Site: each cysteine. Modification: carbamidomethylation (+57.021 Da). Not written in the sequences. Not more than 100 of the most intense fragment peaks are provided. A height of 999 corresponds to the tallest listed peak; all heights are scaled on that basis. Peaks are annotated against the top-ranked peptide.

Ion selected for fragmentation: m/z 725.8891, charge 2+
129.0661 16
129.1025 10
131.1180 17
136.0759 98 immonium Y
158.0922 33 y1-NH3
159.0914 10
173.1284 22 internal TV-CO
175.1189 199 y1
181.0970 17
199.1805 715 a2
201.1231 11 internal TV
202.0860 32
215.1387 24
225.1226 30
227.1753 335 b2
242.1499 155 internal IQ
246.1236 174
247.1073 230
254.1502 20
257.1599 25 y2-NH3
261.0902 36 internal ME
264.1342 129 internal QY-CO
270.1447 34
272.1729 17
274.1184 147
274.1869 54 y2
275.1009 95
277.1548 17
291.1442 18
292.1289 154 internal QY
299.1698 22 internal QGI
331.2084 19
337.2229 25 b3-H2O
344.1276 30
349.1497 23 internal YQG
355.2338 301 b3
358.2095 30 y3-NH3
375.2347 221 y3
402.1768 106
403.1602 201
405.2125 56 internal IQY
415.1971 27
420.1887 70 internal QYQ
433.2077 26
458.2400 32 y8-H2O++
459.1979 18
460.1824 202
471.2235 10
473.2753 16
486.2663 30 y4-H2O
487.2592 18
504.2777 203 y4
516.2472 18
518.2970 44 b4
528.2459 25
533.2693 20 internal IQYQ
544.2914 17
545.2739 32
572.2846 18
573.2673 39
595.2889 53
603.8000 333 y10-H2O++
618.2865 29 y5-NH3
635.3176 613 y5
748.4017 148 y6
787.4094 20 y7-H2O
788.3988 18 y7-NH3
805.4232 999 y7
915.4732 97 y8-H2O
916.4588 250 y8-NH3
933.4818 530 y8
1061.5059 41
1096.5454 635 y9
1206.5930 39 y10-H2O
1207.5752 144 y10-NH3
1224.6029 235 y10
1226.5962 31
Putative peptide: IIQYQGIMETVR, confident, 99%
Chemical formula: C64H107N17O19S; Monoisotopic mass: 1449.7650 Da; Cleavages seen: 10 of 11; Protein's organism: Homo sapiens; Order not fixed by the main ion series: none

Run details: Sample source (organism): Homo sapiens. How were the ions fragmented? By HCD.